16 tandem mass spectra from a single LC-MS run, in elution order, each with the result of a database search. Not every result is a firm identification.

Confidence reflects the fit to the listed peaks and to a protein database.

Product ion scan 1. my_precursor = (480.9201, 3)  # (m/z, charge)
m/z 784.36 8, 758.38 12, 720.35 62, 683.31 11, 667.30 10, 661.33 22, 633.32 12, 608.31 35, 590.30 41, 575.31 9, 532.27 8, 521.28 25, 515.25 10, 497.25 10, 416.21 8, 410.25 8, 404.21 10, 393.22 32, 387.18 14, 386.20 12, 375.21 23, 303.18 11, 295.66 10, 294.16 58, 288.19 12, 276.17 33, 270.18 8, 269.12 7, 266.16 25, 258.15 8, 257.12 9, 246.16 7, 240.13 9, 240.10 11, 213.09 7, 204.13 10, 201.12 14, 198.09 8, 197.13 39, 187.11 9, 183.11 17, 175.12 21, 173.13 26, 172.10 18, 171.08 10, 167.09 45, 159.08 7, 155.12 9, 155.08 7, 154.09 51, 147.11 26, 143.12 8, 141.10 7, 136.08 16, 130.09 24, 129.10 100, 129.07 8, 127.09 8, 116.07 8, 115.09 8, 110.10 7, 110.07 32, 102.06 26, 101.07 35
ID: H[+57.0215]VVQSISTQQEK
Confidence in the match: 40%
Other contenders: [+57.0215]-HVVQSISTQQEK (prob. 30%)
Localization is not certain.
Annotation (first sequence):
mz,ion
101.07,Imm-Q
102.06,Imm-E
110.07,Imm-H
129.10,y1-H2O
130.09,y1-NH3
147.11,y1
167.09,a1
173.13,internal SI-CO
183.11,internal SI-H2O
201.12,internal SI
257.12,internal QQ
258.15,y2-H2O
266.16,a2
294.16,b2
295.66,b5-H2O++
375.21,b3-H2O
386.20,y3-H2O
387.18,y3-NH3
393.22,b3
404.21,y3
416.21,internal QSIS
515.25,y4-NH3
521.28,b4
532.27,y4
590.30,b5-H2O
608.31,b5
633.32,y5
720.35,y6

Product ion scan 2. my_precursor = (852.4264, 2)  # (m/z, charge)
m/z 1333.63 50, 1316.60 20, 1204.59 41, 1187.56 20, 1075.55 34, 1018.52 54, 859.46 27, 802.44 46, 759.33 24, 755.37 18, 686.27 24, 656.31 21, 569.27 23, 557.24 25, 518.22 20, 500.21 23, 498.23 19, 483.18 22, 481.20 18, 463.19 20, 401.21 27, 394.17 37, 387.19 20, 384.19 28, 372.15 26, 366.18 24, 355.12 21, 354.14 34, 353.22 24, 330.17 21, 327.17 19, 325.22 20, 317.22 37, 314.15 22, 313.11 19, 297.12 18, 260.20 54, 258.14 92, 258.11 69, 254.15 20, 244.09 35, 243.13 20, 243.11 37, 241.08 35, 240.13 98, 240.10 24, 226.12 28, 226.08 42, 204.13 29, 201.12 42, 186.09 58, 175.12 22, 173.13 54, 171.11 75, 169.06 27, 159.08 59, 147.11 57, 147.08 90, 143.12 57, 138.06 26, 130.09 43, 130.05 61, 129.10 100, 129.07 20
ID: VASLEE[+57.0215]SEGNKQDLK
Confidence in the match: 65%
Annotation:
mz,ion
129.10,y1-H2O
130.09,y1-NH3
143.12,a2
147.11,y1
171.11,b2
240.13,b3-H2O
258.14,b3
260.20,y2
330.17,internal SLE
353.22,b4-H2O
401.21,internal ASLE
656.31,b12-H2O++
802.44,y7
1018.52,y9
1187.56,y10-NH3
1204.59,y10
1316.60,y11-NH3
1333.63,y11

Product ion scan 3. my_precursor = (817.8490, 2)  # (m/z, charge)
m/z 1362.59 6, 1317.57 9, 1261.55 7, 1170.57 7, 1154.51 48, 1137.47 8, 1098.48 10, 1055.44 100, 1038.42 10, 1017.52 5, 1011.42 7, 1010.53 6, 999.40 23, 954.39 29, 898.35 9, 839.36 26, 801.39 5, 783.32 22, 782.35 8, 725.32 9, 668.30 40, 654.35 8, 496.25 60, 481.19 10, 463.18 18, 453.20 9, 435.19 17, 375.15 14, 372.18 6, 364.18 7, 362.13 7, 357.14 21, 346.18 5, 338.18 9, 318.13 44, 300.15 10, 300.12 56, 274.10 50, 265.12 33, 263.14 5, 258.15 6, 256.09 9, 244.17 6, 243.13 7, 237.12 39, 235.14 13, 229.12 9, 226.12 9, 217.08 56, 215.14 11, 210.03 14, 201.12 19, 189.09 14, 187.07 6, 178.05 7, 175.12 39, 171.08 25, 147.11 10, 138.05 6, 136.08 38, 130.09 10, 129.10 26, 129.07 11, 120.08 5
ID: TDTYVTDNGD[+57.0215]GTYR
Confidence in the match: 70%
Other contenders: TDTYVTD[+57.0215]NGDGTYR (prob. 5%)
Localization is not certain.
Annotation (first sequence):
mz,ion
136.08,Imm-Y
175.12,y1
189.09,a2
201.12,internal VT
217.08,b2
235.14,internal YV-CO
237.12,internal TY-CO
263.14,internal YV
265.12,internal TY
300.12,b3-H2O
318.13,b3
338.18,y2
453.20,a4
463.18,b4-H2O
481.19,b4
496.25,y4
668.30,y5
725.32,y6
839.36,y7
954.39,y8
1038.42,y9-NH3
1055.44,y9
1137.47,y10-NH3
1154.51,y10
1317.57,y11

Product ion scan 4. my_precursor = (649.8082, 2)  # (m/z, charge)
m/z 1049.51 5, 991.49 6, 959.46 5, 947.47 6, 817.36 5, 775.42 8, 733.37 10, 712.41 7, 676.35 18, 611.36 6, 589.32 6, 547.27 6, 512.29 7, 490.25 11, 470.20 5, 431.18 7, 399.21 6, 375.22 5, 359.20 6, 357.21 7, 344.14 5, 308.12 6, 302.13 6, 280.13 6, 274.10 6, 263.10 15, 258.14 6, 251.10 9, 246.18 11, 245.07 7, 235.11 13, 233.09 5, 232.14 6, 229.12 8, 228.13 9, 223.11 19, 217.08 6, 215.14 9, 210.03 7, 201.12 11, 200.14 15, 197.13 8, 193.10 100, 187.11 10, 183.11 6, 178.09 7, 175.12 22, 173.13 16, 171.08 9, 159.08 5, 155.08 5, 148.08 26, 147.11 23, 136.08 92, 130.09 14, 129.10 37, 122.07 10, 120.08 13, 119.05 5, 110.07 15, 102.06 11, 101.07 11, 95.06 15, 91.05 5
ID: YSTD[+57.0215]VSVDEVK
Confidence in the match: 45%
Other contenders: [+57.0215]-YSTDVSVDEVK (prob. 30%)
Localization is not certain.
Annotation (first sequence):
mz,ion
102.06,Imm-E
129.10,y1-H2O
130.09,y1-NH3
136.08,Imm-Y
147.11,y1
223.11,a2
233.09,b2-H2O
246.18,y2
251.10,b2
302.13,internal SVD
344.14,internal VDE
357.21,y3-H2O
375.22,y3
431.18,internal SVDE
490.25,y4
589.32,y5
676.35,y6
775.42,y7
947.47,y8

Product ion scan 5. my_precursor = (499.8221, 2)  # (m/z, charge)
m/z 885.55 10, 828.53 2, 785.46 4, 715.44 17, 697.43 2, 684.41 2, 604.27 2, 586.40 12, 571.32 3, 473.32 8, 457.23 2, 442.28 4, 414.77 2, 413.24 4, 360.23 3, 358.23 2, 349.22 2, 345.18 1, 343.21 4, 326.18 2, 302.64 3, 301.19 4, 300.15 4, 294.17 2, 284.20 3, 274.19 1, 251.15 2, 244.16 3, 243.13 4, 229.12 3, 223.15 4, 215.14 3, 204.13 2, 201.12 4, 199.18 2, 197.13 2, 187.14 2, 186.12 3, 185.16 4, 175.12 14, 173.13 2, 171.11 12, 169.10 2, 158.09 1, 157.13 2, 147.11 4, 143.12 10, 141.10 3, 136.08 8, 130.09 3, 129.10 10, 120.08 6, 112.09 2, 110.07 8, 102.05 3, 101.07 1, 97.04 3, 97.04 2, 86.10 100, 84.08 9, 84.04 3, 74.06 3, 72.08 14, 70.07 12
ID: IGIEIIK[+57.0215]R
Confidence in the match: 90%
Annotation:
mz,ion
84.04,Imm-E-H2O
86.10,Imm-L/I
102.05,Imm-E
112.09,Imm-R-NH3
143.12,a2
158.09,y1-NH3
171.11,b2
175.12,y1
215.14,internal IE-CO
243.13,internal IE
284.20,b3
300.15,internal GIE
343.21,y2-NH3
349.22,y5-H2O++
358.23,y5++
360.23,y2
413.24,b4
414.77,y6++
473.32,y3
586.40,y4
697.43,y5-H2O
715.44,y5
828.53,y6
885.55,y7

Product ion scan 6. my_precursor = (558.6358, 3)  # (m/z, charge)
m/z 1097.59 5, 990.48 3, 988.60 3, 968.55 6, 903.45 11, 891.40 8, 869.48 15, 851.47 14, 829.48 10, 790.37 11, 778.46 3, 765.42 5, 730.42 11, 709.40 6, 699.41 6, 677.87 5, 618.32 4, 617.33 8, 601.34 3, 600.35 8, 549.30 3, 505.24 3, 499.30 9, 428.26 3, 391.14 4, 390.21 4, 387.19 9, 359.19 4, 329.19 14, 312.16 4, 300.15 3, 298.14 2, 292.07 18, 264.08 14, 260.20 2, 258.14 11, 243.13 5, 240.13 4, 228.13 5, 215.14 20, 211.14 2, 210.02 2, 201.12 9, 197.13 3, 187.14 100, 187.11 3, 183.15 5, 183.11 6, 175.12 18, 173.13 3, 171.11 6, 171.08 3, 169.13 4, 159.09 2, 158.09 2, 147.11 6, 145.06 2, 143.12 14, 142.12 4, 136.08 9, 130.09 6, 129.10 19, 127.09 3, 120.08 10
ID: TLSGLE[+57.0215]VSMVTAVPGR
Confidence in the match: 25%
Other contenders: TLSGLEVSM[+57.0215]VTAVPGR (prob. 5%)
Localization is not certain.
Annotation (first sequence):
mz,ion
158.09,y1-NH3
175.12,y1
187.14,a2
197.13,b2-H2O
215.14,b2
240.13,internal LSG-H2O
258.14,internal LSG
312.16,y3-NH3
329.19,y3
359.19,b4
428.26,y4
499.30,y5
600.35,y6
699.41,y7

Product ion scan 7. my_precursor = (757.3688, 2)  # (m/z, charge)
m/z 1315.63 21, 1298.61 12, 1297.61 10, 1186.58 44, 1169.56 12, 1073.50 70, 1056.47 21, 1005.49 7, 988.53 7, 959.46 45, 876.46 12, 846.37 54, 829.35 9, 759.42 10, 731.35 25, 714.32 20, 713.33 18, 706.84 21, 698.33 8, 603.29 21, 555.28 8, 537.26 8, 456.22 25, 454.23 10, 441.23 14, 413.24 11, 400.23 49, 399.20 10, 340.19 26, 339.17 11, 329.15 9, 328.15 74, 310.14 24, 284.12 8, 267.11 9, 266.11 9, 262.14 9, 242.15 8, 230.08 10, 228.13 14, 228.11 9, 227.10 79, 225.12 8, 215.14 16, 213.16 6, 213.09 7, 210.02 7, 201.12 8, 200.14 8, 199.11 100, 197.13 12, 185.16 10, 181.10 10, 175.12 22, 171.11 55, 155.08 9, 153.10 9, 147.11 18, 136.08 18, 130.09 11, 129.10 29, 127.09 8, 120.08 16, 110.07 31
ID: TPELNLDQFH[+57.0215]DK
Confidence in the match: 70%
Annotation:
mz,ion
110.07,Imm-H
120.08,Imm-F
129.10,y1-H2O
130.09,y1-NH3
147.11,y1
171.11,a2
181.10,b2-H2O
199.11,b2
200.14,internal LN-CO
227.10,internal PE
228.13,internal LN
262.14,y2
310.14,b3-H2O
328.15,b3
340.19,internal PEL
413.24,a4
441.23,b4
454.23,internal PELN
456.22,y3
537.26,y8++
555.28,b5
603.29,y4
698.33,y11-NH3++
706.84,y11++
713.33,y5-H2O
714.32,y5-NH3
731.35,y5
829.35,y6-NH3
846.37,y6
959.46,y7
1056.47,y8-NH3
1073.50,y8
1169.56,y9-NH3
1186.58,y9
1297.61,y10-H2O
1298.61,y10-NH3
1315.63,y10

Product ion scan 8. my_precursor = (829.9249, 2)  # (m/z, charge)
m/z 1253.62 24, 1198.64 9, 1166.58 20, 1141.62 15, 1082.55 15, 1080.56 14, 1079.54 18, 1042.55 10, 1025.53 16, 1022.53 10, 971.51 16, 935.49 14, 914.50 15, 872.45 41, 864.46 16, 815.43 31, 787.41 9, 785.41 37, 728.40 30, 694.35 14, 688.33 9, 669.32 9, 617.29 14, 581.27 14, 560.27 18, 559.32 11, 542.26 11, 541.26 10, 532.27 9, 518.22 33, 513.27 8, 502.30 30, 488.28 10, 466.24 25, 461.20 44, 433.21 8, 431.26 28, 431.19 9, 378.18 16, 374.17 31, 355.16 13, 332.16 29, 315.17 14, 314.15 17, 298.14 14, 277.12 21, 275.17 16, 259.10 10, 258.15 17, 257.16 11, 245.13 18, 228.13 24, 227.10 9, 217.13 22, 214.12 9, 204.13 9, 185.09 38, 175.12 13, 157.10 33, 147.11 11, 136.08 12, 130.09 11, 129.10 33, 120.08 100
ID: SPFEVQVSPE[+57.0215]AGVQK
Confidence in the match: 70%
Annotation:
mz,ion
120.08,Imm-F
129.10,y1-H2O
130.09,y1-NH3
147.11,y1
157.10,a2
185.09,b2
217.13,internal PF-CO
228.13,internal VQ
245.13,internal PF
257.16,y2-H2O
258.15,y2-NH3
275.17,y2
277.12,internal FE
314.15,b3-H2O
315.17,internal QVS
332.16,b3
355.16,internal PE[+57.0215]A
374.17,internal PFE
431.26,y4
433.21,a4
461.20,b4
502.30,y5
532.27,a5
542.26,b5-H2O
560.27,b5
688.33,b6
785.41,y7
872.45,y8
971.51,y9
1082.55,y10-NH3
1198.64,y11

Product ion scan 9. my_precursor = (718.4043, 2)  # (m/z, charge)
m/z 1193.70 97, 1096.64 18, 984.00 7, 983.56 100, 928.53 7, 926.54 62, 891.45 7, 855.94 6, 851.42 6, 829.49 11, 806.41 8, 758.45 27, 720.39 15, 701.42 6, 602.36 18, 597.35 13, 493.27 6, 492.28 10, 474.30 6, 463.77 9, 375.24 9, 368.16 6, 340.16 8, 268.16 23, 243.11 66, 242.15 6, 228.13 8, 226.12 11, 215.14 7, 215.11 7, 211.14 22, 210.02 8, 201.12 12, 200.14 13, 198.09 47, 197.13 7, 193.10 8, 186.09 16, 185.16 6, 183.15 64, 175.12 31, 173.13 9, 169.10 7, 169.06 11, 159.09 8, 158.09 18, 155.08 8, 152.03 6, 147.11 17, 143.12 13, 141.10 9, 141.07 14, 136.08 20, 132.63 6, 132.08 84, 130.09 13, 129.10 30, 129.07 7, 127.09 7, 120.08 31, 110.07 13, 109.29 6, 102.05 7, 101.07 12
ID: [+57.0215]-GQPLGPAGVQVSLR
Confidence in the match: 70%
Annotation:
mz,ion
101.07,Imm-Q
127.09,internal GP-CO
129.07,internal AG
141.10,internal PA-CO
155.08,internal GP
158.09,y1-NH3
169.10,internal PA
173.13,internal SL-CO
175.12,y1
183.15,internal PL-CO
200.14,internal VQ-CO
201.12,internal SL
211.14,internal PL
215.11,a2
226.12,internal QP
228.13,internal VQ
243.11,b2
268.16,internal PLG
340.16,b3
463.77,y9++
474.30,y4
492.28,y10++
493.27,internal PLGPAG
597.35,y12++
602.36,y5
758.45,y7
829.49,y8
926.54,y9
983.56,y10
1096.64,y11
1193.70,y12

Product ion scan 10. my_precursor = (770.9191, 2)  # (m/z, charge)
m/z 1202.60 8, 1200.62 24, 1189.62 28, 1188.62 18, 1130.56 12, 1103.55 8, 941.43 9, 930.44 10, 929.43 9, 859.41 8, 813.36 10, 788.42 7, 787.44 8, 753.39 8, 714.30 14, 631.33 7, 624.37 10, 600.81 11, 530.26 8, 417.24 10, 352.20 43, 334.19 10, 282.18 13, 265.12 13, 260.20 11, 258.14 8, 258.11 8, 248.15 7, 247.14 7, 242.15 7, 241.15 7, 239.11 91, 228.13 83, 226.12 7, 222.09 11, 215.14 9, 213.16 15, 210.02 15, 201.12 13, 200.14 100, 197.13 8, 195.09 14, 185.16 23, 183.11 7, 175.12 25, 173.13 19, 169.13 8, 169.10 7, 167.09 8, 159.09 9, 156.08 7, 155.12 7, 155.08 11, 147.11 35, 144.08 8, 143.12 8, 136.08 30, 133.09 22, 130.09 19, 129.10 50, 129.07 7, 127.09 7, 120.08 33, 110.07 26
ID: [+57.0215]-GLLPGC[+57.0215]VYHVQLK
Confidence in the match: 55%
Annotation:
mz,ion
110.07,Imm-H
129.10,y1-H2O
130.09,y1-NH3
136.08,Imm-Y
147.11,y1
200.14,a2
228.13,b2
260.20,y2
600.81,y10++
624.37,y5
714.30,internal PGC[+57.0215]VYH
787.44,y6
1103.55,y9
1200.62,y10

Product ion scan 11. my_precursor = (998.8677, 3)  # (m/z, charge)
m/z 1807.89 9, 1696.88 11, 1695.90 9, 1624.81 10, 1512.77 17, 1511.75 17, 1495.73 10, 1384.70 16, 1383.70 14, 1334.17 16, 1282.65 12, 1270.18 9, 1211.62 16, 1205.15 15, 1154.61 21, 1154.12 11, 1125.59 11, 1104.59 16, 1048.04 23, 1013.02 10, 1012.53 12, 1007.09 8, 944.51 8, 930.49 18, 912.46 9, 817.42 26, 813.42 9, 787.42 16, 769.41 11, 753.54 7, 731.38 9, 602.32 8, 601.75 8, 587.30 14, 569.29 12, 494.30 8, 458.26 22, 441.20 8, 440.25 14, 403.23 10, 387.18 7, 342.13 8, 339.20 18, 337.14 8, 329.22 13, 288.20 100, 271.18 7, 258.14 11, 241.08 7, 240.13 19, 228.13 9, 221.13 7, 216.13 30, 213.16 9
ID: LSKEETVLATVQALQTASH[+57.0215]LSQQADLR
Confidence in the match: 75%
Annotation:
mz,ion
213.16,internal VL
216.13,internal SK
228.13,internal VQ
240.13,internal KE-H2O
258.14,internal KE
271.18,y2-NH3
288.20,y2
329.22,b3
403.23,y3
440.25,b4-H2O
458.26,b4
569.29,b5-H2O
587.30,b5
602.32,y5
769.41,b7-H2O
787.42,b7
817.42,y7
912.46,y16++
930.49,y8
1012.53,y18++
1048.04,y19++
1104.59,y20++
1154.12,y21++
1154.61,b11-NH3
1211.62,y10
1282.65,y11
1383.70,y12
1384.70,y12 M+1
1511.75,y13

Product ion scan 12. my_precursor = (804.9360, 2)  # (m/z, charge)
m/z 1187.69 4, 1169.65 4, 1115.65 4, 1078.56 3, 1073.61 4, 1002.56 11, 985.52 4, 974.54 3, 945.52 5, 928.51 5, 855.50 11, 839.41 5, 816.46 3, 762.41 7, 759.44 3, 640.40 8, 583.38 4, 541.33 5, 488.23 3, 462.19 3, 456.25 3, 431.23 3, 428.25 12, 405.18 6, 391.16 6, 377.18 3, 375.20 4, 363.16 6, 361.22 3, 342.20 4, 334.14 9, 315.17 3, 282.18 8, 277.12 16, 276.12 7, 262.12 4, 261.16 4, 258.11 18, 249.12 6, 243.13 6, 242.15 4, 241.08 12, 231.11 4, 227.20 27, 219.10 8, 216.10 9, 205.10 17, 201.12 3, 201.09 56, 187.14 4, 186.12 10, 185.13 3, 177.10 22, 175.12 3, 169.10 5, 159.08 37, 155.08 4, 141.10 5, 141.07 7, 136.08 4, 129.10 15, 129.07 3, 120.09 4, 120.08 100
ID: [+57.0215]-LKEIVTNFLAGFEA
Confidence in the match: 65%
Annotation:
mz,ion
120.08,Imm-F
201.09,y2-H2O
219.10,y2
242.15,internal LAG
282.18,b2-NH3
315.17,internal VTN
334.14,internal GFE
342.20,internal EIV
363.16,internal TNF
375.20,internal NFL
405.18,y4-H2O
428.25,b3
541.33,b4
640.40,b5
855.50,b7
985.52,b8-NH3
1002.56,b8
1115.65,b9
1169.65,b10-NH3

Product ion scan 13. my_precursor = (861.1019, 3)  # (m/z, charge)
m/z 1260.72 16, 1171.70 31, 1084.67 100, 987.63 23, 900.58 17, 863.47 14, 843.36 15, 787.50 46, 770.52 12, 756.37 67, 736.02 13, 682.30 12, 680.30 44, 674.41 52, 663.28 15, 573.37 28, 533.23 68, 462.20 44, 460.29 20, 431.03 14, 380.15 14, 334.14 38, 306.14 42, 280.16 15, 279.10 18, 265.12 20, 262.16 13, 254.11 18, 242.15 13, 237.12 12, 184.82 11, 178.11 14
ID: [+57.0215]-FEQAFYTYDTSSPSILTLTAIR
Confidence in the match: 70%
Annotation:
mz,ion
237.12,internal YT-CO
265.12,internal YT
279.10,internal YD
306.14,a2
334.14,b2
460.29,y4
462.20,b3
533.23,b4
573.37,y5
663.28,b5-NH3
674.41,y6
680.30,b5
787.50,y7
843.36,b6
900.58,y8
987.63,y9
1084.67,y10
1171.70,y11

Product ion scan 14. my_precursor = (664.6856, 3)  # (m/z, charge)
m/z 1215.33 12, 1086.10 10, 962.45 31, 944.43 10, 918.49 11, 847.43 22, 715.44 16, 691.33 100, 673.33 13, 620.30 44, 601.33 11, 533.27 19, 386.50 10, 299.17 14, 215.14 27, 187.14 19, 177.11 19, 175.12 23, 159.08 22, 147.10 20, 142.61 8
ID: LTFSGLLNALDGVASTE[+57.0215]AR
Confidence in the match: 40%
Annotation:
mz,ion
159.08,internal AS
175.12,y1
187.14,a2
215.14,b2
299.17,internal LNA
533.27,y4
601.33,b6-H2O
620.30,y5
673.33,y6-H2O
691.33,y6
847.43,y8
962.45,y9

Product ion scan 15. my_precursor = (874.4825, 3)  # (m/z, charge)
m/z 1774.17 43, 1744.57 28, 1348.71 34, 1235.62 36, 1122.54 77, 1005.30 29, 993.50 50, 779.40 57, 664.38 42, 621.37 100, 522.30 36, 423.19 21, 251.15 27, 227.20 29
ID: HLLSVAPQQSLVLLEDVDAAFLSR
Confidence in the match: 90%
Annotation:
mz,ion
251.15,b2
522.30,y4
621.37,b6
664.38,y6
779.40,y7
993.50,y9
1122.54,y10
1235.62,y11
1348.71,y12

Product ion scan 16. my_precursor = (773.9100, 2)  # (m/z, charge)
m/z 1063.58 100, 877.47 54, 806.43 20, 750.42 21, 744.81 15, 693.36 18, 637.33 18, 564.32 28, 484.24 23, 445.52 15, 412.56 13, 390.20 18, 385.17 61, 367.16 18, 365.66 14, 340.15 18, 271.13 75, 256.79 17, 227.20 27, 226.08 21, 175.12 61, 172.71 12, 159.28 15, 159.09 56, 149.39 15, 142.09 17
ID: [+27.9949]-LENVSVALEFLER
Confidence in the match: 85%
Annotation:
mz,ion
142.09,b1
175.12,y1
271.13,b2
367.16,b3-H2O
385.17,b3
390.20,internal LEF
484.24,b4
564.32,y4
693.36,y5
806.43,y6
877.47,y7
1063.58,y9

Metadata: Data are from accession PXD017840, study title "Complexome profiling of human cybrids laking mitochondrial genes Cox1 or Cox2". The sample under study is from Homo sapiens. The sample was digested using trypsin. Instrument and fragmentation method: Q Exactive, HCD.